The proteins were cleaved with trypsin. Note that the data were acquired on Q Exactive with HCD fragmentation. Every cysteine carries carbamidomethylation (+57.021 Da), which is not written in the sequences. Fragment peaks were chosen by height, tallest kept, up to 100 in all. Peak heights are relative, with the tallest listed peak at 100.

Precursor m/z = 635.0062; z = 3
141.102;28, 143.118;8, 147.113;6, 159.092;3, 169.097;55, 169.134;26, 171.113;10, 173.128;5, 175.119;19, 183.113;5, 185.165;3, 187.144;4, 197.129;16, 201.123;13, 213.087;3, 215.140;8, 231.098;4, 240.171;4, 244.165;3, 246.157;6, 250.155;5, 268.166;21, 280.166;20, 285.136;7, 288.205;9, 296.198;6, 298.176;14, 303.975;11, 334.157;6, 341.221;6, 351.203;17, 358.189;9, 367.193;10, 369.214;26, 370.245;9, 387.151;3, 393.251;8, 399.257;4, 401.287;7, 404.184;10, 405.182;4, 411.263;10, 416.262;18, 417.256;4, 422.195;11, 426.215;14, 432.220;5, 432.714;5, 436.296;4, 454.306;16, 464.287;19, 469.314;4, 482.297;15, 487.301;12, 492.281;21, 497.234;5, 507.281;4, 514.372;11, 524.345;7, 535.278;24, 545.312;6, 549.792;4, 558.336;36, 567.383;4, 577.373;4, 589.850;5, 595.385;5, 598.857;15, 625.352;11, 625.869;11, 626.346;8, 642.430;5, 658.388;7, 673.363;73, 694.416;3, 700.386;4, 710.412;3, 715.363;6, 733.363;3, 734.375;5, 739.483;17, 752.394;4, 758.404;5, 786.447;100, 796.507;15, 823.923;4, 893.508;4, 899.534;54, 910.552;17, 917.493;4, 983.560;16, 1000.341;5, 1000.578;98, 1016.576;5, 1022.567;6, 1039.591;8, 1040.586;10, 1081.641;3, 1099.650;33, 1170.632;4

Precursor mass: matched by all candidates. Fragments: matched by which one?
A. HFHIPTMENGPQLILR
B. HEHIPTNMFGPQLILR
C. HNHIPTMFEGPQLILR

Choose A, HFHIPTMENGPQLILR.

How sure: almost certain
Peak identities: 175.119 [y1]; 285.136 [b2]; 288.205 [y2]; 358.189 [b6-H2O++]; 367.193 [b6++]; 370.245 [y6++]; 401.287 [y3]; 404.184 [b3-H2O]; 422.195 [b3]; 432.714 [b7++]; 497.234 [b8++]; 507.281 [a4]; 514.372 [y4]; 535.278 [b4]; 642.430 [y5]; 715.363 [b6-H2O]; 739.483 [y6]; 796.507 [y7]; 910.552 [y8]; 1022.567 [y9-NH3]; 1039.591 [y9]; 1040.586 [y9 isotope]; 1170.632 [y10]
Further peaks fit a co-eluting peptide: APVTLLDAAGLAR (2+), giving 169.097 [b2]; 246.157 [y2]; 268.166 [b3]; 369.214 [b4]; 416.262 [y4]; 482.297 [b5]; 487.301 [y5]; 558.336 [y6]; 595.385 [b6]; 673.363 [y7]; 710.412 [b7]; 786.447 [y8]; 899.534 [y9]; 1000.578 [y10]; 1099.650 [y11]